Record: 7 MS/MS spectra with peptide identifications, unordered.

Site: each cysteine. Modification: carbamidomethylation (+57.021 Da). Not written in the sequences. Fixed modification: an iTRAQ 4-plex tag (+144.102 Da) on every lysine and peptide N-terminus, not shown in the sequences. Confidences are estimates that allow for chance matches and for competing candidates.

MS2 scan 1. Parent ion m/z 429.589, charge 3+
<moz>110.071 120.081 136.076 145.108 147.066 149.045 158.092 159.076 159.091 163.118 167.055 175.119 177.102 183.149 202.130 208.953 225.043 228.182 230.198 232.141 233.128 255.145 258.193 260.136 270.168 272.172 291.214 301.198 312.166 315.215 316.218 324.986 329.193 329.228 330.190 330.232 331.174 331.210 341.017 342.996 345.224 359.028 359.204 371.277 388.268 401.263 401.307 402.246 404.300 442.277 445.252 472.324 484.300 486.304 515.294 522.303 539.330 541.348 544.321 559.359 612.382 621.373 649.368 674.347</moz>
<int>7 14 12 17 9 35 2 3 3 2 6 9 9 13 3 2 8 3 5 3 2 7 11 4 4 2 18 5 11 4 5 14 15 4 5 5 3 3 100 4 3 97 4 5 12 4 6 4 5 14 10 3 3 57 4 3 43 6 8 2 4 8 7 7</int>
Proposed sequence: LLDYVPIGPR
Est. probability: 99%
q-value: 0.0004 | Protein match: Vesicle-fusing ATPase (Nsf, P46460) | Protein's organism: Mus musculus | Stretches of unproven order: none
Explained peaks: 175.119 y1; 272.172 y2; 329.193 y3; 442.277 y4; 539.330 y5; 270.168 y5²⁺; 515.294 y9²⁺; 258.193 b1; 371.277 b2; 486.304 b3; 649.368 b4; 158.092 y1-NH3; 255.145 y2-NH3; 312.166 y3-NH3; 522.303 y5-NH3; 621.373 y6-NH3; 230.198 a1; 136.076 immonium Y; 145.108 cleaved tag

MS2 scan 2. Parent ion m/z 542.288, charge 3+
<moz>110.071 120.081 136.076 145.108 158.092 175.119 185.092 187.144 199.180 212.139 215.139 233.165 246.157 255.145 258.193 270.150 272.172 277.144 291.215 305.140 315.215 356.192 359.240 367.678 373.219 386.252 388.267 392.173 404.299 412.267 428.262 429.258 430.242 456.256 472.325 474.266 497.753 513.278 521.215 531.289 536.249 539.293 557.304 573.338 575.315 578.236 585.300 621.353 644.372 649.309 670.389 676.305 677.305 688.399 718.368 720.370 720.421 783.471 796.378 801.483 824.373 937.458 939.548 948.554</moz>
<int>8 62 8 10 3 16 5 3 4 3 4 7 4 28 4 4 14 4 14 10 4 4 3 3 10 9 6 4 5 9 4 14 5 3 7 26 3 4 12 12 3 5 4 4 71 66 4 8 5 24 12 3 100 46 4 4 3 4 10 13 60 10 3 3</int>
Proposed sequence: CSEGVFLLTTTPR
Est. probability: 90%
Stretches of unproven order: none
Explained peaks: 175.119 y1; 272.172 y2; 373.219 y3; 474.266 y4; 575.315 y5; 688.399 y6; 801.483 y7; 948.554 y8; 305.140 b1; 392.173 b2; 521.215 b3; 578.236 b4; 677.305 b5; 824.373 b6; 937.458 b7; 158.092 y1-NH3; 255.145 y2-NH3; 356.192 y3-NH3; 456.256 y4-H2O; 557.304 y5-H2O; 670.389 y6-H2O; 783.471 y7-H2O; 277.144 a1; 649.309 a5; 796.378 a6; 187.144 internal LT-CO; 215.139 internal LT; 120.081 immonium F; 145.108 cleaved tag

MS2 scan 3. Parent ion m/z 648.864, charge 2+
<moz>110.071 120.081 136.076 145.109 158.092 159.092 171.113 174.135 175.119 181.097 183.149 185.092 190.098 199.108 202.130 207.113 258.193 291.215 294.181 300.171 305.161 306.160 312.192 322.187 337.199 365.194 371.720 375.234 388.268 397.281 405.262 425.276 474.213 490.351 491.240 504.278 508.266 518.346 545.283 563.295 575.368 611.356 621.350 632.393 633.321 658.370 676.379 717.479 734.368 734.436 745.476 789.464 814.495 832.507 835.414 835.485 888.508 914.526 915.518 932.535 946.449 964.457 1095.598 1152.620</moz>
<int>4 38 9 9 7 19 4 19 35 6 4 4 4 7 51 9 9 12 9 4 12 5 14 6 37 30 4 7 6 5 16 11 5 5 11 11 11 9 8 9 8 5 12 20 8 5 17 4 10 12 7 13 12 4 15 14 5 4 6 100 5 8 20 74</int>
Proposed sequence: GYPTLLWFR
Est. probability: 99%
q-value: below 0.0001 | Protein match: Thioredoxin domain-containing protein 5 (Txndc5, Q91W90) | Protein's organism: Mus musculus | Stretches of unproven order: none
Explained peaks: 175.119 y1; 322.187 y2; 508.266 y3; 621.350 y4; 734.436 y5; 835.485 y6; 932.535 y7; 1095.598 y8; 202.130 b1; 365.194 b2; 563.295 b4; 676.379 b5; 789.464 b6; 158.092 y1-NH3; 305.161 y2-NH3; 491.240 y3-NH3; 914.526 y7-H2O; 545.283 b4-H2O; 658.370 b5-H2O; 174.135 a1; 337.199 a2; 171.113 internal PT-CO; 181.097 internal PT-H2O; 199.108 internal PT; 294.181 internal PTL-H2O; 300.171 internal LW; 312.192 internal PTL; 425.276 internal PTLL; 611.356 internal PTLLW; 120.081 immonium F; 136.076 immonium Y; 159.092 immonium W; 145.109 cleaved tag

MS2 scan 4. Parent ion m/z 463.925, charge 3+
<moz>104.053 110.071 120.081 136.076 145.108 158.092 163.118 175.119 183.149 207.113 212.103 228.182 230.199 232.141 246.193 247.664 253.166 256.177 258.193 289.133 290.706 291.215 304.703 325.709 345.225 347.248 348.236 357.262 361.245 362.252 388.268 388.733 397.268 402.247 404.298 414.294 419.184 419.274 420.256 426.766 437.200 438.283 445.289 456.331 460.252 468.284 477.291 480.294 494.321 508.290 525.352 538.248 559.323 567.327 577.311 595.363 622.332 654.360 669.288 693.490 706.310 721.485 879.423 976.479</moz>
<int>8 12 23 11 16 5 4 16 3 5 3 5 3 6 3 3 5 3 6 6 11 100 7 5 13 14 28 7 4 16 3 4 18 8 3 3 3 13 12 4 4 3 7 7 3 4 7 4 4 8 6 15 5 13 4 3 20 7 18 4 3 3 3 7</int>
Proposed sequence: LRPPIMTMMR
Est. probability: 99%
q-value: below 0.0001 | Protein match: Lanosterol 14-alpha demethylase (Cyp51a1, Q8K0C4) | Protein's organism: Mus musculus | Stretches of unproven order: none
Explained peaks: 175.119 y1; 437.200 y3; 538.248 y4; 669.288 y5; 879.423 y7; 976.479 y8; 258.193 b1; 414.294 b2; 256.177 b3²⁺; 304.703 b4²⁺; 721.485 b5; 361.245 b5²⁺; 426.766 b6²⁺; 477.291 b7²⁺; 158.092 y1-NH3; 289.133 y2-NH3; 397.268 b2-NH3; 494.321 b3-NH3; 247.664 b3-NH3²⁺; 468.284 b7-H2O²⁺; 230.199 a1; 693.490 a5; 104.053 immonium M; 145.108 cleaved tag

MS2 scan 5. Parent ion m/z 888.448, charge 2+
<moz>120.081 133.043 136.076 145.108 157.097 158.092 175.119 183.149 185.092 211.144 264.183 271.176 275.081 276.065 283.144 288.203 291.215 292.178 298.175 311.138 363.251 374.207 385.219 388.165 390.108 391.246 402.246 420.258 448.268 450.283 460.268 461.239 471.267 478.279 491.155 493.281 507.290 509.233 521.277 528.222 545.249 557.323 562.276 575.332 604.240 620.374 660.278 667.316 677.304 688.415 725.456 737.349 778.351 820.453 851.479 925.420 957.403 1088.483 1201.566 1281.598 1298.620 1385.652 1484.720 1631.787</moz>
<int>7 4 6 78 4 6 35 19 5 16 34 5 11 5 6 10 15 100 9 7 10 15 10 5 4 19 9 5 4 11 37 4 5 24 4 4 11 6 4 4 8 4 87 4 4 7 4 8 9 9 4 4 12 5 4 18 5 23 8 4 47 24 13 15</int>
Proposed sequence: FVSPIYFTDCNLR
Est. probability: 99%
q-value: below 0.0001 | Protein match: Alpha-mannosidase 2C1 (Man2c1, Q91W89) | Protein's organism: Mus musculus | Stretches of unproven order: none
Explained peaks: 175.119 y1; 288.203 y2; 402.246 y3; 562.276 y4; 677.304 y5; 778.351 y6; 925.420 y7; 1088.483 y8; 1201.566 y9; 1298.620 y10; 1385.652 y11; 1484.720 y12; 292.178 b1; 391.246 b2; 478.279 b3; 575.332 b4; 688.415 b5; 851.479 b6; 158.092 y1-NH3; 271.176 y2-NH3; 385.219 y3-NH3; 545.249 y4-NH3; 660.278 y5-NH3; 1281.598 y10-NH3; 460.268 b3-H2O; 557.323 b4-H2O; 264.183 a1; 363.251 a2; 450.283 a3; 157.097 internal SP-CO; 183.149 internal PI-CO; 185.092 internal SP; 211.144 internal PI; 275.081 internal CN; 276.065 internal DC; 283.144 internal YF-CO; 298.175 internal SPI; 311.138 internal YF; 374.207 internal PIY; 388.165 internal CNL; 390.108 internal DCN; 461.239 internal SPIY; 491.155 internal TDCN; 521.277 internal PIYF; 737.349 internal PIYFTD; 120.081 immonium F; 133.043 immonium C(cam); 136.076 immonium Y; 145.108 cleaved tag

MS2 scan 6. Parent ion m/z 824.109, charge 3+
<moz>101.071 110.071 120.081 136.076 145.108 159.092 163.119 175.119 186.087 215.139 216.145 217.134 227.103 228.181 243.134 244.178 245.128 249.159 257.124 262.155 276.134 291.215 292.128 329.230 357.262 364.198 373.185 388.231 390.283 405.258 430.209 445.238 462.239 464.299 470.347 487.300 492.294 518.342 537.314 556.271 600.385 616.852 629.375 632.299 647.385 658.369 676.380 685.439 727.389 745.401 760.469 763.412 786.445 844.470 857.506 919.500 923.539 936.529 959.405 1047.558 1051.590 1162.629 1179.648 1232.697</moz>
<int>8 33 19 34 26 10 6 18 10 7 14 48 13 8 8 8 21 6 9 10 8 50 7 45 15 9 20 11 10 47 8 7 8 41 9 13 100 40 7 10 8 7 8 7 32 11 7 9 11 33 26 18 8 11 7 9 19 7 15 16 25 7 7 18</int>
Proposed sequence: ALYPSSVGQPFQGAYLEINK
Est. probability: 99%
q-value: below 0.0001 | Protein match: Unconventional myosin-Ib (Myo1b, P46735) | Protein's organism: Mus musculus | Stretches of unproven order: P4-S5, V7-G8, P10-F11, G13-A14
Explained peaks: 291.215 y1; 405.258 y2; 518.342 y3; 647.385 y4; 760.469 y5; 923.539 y6; 1051.590 y8; 1179.648 y9; 216.145 b1; 329.230 b2; 492.294 b3; 676.380 b5; 763.412 b6; 919.500 b8; 1047.558 b9; 388.231 y2-NH3; 629.375 y4-H2O; 1162.629 y9-NH3; 658.369 b5-H2O; 745.401 b6-H2O; 844.470 b7-H2O; 464.299 a3; 186.087 internal GQ; 215.139 internal LE-CO; 217.134 internal PF-CO; 243.134 internal LE; 245.128 internal PF; 257.124 internal QGA; 276.134 internal FQ; 292.128 internal GAY; 373.185 internal QPF; 430.209 internal GQPF; 556.271 internal PSSVGQ; 101.071 immonium Q; 120.081 immonium F; 136.076 immonium Y; 145.108 cleaved tag

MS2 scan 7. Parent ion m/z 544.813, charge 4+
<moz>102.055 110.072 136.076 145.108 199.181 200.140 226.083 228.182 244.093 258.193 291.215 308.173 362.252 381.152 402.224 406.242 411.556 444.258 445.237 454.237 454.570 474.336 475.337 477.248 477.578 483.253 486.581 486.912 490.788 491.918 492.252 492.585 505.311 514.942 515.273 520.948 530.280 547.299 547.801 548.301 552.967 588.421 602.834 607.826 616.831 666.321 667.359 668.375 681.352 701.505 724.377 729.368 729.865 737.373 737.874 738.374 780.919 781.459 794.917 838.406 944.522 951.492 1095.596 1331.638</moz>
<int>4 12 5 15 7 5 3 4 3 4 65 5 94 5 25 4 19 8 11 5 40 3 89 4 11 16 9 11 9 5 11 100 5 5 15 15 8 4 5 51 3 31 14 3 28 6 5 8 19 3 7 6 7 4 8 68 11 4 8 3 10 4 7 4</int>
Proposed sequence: LGETYKDHENIIIAK
Est. probability: 99%
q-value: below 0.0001 | Protein match: Protein disulfide-isomerase (P4hb, P09103) | Protein's organism: Mus musculus | Stretches of unproven order: G2-E3, T4-K6
Explained peaks: 291.215 y1; 362.252 y2; 475.337 y3; 588.421 y4; 701.505 y5; 258.193 b1; 444.258 b3; 490.788 b6²⁺; 1095.596 b7; 548.301 b7²⁺; 616.831 b8²⁺; 411.556 b8³⁺; 681.352 b9²⁺; 454.570 b9³⁺; 738.374 b10²⁺; 492.585 b10³⁺; 794.917 b11²⁺; 530.280 b11³⁺; 607.826 b8-H2O²⁺; 729.368 b10-H2O²⁺; 729.865 b10-NH3²⁺; 226.083 internal EN-H2O; 244.093 internal EN; 381.152 internal HEN; 102.055 immonium E; 110.072 immonium H; 136.076 immonium Y; 145.108 cleaved tag

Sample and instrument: The sample was sourced from Mus musculus. Conditions of this sample: material: sperm; itraq mix: Cmtm4 knockout and wild type. Protease used: trypsin. The instrument in this experiment was Q Exactive.